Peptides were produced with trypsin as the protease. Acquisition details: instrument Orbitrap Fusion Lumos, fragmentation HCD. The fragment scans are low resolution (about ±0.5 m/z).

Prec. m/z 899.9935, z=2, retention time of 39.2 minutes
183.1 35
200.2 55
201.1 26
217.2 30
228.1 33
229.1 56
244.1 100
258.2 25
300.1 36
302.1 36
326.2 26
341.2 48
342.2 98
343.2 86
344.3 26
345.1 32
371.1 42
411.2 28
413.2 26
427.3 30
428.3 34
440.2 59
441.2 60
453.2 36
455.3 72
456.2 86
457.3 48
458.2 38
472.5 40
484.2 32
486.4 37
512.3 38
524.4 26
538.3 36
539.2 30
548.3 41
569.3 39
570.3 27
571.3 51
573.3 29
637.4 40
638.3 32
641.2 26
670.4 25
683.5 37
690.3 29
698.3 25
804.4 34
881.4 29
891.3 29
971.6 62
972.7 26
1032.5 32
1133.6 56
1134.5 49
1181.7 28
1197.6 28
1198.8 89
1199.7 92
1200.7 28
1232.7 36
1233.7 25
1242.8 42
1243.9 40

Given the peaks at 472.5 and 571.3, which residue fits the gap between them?
The gap amounts to 98.8; the matching residue is valine (V) at residue mass 99.1.

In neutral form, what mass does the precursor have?
Multiplying (m/z − 1.00728) by 2 gives a neutral mass of 1797.972 Da.

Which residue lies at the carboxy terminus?
Lysine (K)

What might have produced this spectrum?
QVDDVTGLSTLVVIDPK
Confidence: 0.99

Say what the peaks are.
mz,ion
244.1,y2
971.6,y9
441.2,b4-17
440.2,b4-18
200.2,a2
571.3,y5
1242.8,y12
472.5,y4
1243.9,y12 M+1
486.4,y9^2+
228.1,b2
891.3,precursor-18^2+
641.2,b6-17
326.2,b3-17
972.7,y9 M+1
698.3,b7-17
670.4,y6